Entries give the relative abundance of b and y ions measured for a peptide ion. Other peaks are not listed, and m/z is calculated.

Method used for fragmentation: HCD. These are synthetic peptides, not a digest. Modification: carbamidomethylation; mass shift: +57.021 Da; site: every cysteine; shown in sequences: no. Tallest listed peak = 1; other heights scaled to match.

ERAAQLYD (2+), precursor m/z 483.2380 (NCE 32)
(134.045 0.10) y1,(278.646 0.08) b5++,(286.151 0.02) b2,(297.108 0.26) y2,(335.188 0.01) b6++,(428.225 0.07) b4,
(556.284 0.79) b5,(669.368 1.00) b6,(832.431 0.08) b7

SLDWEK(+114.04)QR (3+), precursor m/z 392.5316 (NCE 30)
(175.119 0.32) y1,(201.123 0.35) b2,(303.178 0.37) y2,(316.150 0.09) b3,(430.722 0.16) y5++,(545.315 0.63) y3,
(674.358 1.00) y4,(860.437 0.08) y5,(975.464 0.05) y6

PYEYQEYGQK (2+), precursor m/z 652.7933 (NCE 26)
(147.113 0.08) y1,(261.123 0.51) b2,(275.171 0.02) y2,(332.193 0.15) y3,(390.166 0.40) b3,(495.256 0.18) y4,
(553.229 0.10) b4,(604.267 0.08) y9++,(624.299 0.15) y5,(681.288 0.07) b5,(752.357 0.20) y6,(810.330 0.11) b6,
(915.421 0.55) y7,(973.394 0.06) b7,(1044.463 1.00) y8,(1158.474 0.04) b9,(1207.527 0.52) y9

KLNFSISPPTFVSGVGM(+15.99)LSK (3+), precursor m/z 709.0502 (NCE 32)
(147.113 0.08) y1,(234.145 0.13) y2,(242.186 0.03) b2,(347.229 0.09) y3,(356.229 0.03) b3,(395.727 0.02) b7++,
(397.707 0.02) y8++,(447.242 0.02) y9++,(492.779 0.04) b9++,(494.264 0.06) y4,(503.298 0.08) b4,(543.303 0.07) b10++,
(551.286 0.36) y5,(590.330 0.11) b5,(616.837 0.05) b11++,(619.826 0.03) y12++,(650.354 0.14) y6,(666.372 0.03) b12++,
(668.352 0.36) y13++,(703.414 0.23) b6,(707.376 0.49) y7,(709.888 0.09) b13++,(711.869 0.01) y14++,(738.398 0.02) b14++,
(790.446 0.59) b7,(794.408 1.00) y8,(887.499 0.05) b8,(893.476 0.26) y9,(1040.544 0.08) y10,(1085.599 0.18) b10,
(1141.592 0.05) y11,(1232.667 0.14) b11,(1238.645 0.06) y12,(1331.736 0.02) b12

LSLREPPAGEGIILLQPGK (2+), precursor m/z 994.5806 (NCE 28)
(147.113 0.15) y1,(204.134 0.15) y2,(301.187 1.00) y3,(429.246 0.15) y4,(542.330 0.15) y5,(554.293 0.15) b11++,
(599.351 0.15) b5,(610.835 0.46) b12++,(655.414 0.08) y6,(667.377 0.31) b13++,(723.919 0.15) b14++,(844.491 0.08) b16++,
(1107.579 0.15) b11,(1220.663 0.23) b12,(1333.747 0.15) b13,(1389.810 0.08) y14,(1446.832 0.15) b14,(1559.916 0.38) b15,
(1687.974 1.00) b16

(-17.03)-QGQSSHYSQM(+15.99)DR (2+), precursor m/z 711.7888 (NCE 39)
(169.061 0.16) b2,(175.119 0.74) y1,(290.146 0.16) y2,(297.119 1.00) b3,(384.151 0.15) b4,(437.181 0.07) y3,
(471.183 0.02) b5,(476.701 0.17) y7++,(520.217 0.04) y8++,(563.733 0.04) y9++,(565.240 0.07) y4,(608.242 0.52) b6,
(652.272 0.42) y5,(771.306 0.18) b7,(815.335 0.38) y6,(858.338 0.10) b8,(952.394 0.08) y7,(986.396 0.05) b9,
(1039.426 0.04) y8,(1126.458 0.02) y9

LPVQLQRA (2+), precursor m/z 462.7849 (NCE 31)
(211.144 0.18) b2,(310.213 0.04) b3,(374.215 0.16) y3,(406.243 0.73) y7++,(438.271 0.04) b4,(487.299 0.31) y4,
(615.357 1.00) y5,(714.426 0.74) y6,(811.478 0.38) y7

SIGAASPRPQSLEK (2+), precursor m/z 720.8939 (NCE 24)
(147.113 0.29) y1,(201.123 0.22) b2,(258.145 0.28) b3,(276.155 0.23) y2,(329.182 0.15) b4,(389.239 0.05) y3,
(400.219 0.08) b5,(476.271 0.07) y4,(487.251 0.05) b6,(521.288 0.08) y9++,(556.807 0.20) y10++,(592.325 0.12) y11++,
(620.836 1.00) y12++,(647.841 0.16) b13++,(677.378 0.07) y13++,(701.383 0.13) y6,(740.405 0.17) b8,(954.537 0.35) y8,
(965.516 0.09) b10,(1041.569 0.28) y9,(1052.548 0.07) b11,(1112.606 0.21) y10,(1165.632 0.29) b12,(1240.664 0.34) y12,
(1294.675 0.39) b13

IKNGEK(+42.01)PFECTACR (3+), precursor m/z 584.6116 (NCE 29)
(175.119 0.08) y1,(242.186 0.10) b2,(334.136 0.10) y5++,(335.150 0.10) y2,(356.703 0.13) b6++,(405.229 0.12) b7++,
(406.187 0.27) y3,(472.192 0.02) y7++,(478.764 0.03) b8++,(507.234 0.45) y4,(520.718 0.55) y8++,(542.293 0.06) b5,
(543.285 0.07) b9++,(605.771 0.09) y9++,(667.265 1.00) y5,(712.399 0.55) b6,(796.308 0.68) y6,(819.872 0.08) y13++,
(943.376 0.26) y7,(1040.429 0.44) y8,(1085.563 0.07) b9

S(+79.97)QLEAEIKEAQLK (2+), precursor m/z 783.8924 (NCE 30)
(147.113 0.28) y1,(260.197 0.26) y2,(296.064 0.37) b2,(388.255 0.10) y3,(409.148 0.34) b3,(459.293 0.26) y4,
(515.301 0.16) y9++,(538.191 0.13) b4,(579.822 0.23) y10++,(588.335 0.33) y5,(609.228 0.05) b5,(636.364 0.82) y11++,
(700.393 0.27) y12++,(716.430 0.57) y6,(738.271 0.04) b6,(829.514 0.47) y7,(958.557 0.51) y8,(1029.594 0.93) y9,
(1158.636 1.00) y10,(1179.529 0.06) b10,(1271.721 0.23) y11,(1307.588 0.07) b11,(1420.672 0.05) b12